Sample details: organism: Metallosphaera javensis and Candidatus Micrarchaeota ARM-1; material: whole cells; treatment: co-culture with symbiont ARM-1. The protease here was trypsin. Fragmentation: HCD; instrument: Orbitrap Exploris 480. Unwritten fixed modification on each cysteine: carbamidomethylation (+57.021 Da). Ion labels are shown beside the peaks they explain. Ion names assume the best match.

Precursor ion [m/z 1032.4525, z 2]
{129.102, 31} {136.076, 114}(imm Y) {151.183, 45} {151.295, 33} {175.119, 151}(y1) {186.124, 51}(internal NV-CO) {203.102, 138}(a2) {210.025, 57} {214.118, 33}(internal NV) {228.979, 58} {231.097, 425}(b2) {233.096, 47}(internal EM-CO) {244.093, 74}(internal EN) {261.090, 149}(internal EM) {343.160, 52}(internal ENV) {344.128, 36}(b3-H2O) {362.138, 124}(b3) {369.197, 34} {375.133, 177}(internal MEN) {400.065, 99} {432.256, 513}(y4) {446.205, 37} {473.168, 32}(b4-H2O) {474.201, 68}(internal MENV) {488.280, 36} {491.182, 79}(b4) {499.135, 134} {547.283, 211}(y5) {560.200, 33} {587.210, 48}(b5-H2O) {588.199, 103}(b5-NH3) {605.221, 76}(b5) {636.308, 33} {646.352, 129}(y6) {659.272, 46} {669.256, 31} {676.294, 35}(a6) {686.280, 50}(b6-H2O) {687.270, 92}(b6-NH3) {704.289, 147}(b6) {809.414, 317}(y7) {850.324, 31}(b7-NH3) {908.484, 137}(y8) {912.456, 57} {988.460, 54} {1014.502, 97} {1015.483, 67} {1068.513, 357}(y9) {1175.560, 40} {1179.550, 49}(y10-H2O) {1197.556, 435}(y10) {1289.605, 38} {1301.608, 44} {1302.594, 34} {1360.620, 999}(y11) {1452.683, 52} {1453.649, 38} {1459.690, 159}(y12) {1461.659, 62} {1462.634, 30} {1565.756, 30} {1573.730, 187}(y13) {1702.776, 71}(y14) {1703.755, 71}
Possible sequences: {"TEMENVYECVYVDGTVR": "99%"}
Modifications: only the fixed ones
Chemical formula: C87H134N22O32S2
Residues the ladder does not order: T1-E2, G14-V16